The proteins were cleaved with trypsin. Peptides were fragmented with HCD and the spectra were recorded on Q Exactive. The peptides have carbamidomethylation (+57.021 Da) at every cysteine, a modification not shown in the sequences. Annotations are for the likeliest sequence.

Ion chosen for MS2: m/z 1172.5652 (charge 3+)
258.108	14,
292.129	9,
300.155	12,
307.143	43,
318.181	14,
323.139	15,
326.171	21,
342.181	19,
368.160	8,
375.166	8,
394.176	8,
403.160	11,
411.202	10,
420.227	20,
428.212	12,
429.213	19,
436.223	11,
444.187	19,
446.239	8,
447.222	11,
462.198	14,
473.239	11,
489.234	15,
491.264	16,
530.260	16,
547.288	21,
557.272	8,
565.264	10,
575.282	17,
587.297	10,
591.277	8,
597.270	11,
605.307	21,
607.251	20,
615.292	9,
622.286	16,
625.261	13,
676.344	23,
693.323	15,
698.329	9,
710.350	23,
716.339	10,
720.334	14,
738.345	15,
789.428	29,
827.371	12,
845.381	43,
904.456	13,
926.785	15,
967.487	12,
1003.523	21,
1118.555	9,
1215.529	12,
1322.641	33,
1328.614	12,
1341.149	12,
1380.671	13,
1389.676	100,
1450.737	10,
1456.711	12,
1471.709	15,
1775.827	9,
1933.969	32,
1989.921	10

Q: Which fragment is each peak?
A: 307.143 is y2 +CK, 420.227 is y3 +L, 491.264 is y4 +A, 605.307 is y5 +N, 676.344 is y6 +A, 789.428 is y7 +I, 904.456 is y8 +D, 1003.523 is y9 +V, 1118.555 is y10 +D, 1322.641 is y12 +GF, 1450.737 is y13 +K, 1933.969 is y18, 967.487 is y18²⁺, 1341.149 is y24²⁺, 1389.676 is y25²⁺ +P, 318.181 is b3 +FGI, 447.222 is b4 +E, 575.282 is b6 +GA, 738.345 is b7 +Y, 1380.671 is y25-H2O²⁺, 429.213 is b4-H2O, 557.272 is b6-H2O, 720.334 is b7-H2O, 547.288 is a6, 710.350 is a7, 258.108 is internal EGA, 292.129 is internal GAY, 300.155 is internal GIE, 342.181 is internal PPF, 375.166 is internal SWT, 615.292 is internal PPFSW, 716.339 is internal PPFSWT

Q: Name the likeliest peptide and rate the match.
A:
1. FGIEGAYPPFSWTEPSGELKGFDVDIANALCK | 99%

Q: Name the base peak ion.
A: Identity of m/z 1389.676: y25²⁺ - the last 25 residues (PPFSWTEPSGELKGFDVDIANALCK), charge 2+.

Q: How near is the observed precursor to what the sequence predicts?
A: The theoretical m/z is 1172.5658, which gives an error of -0.5 ppm.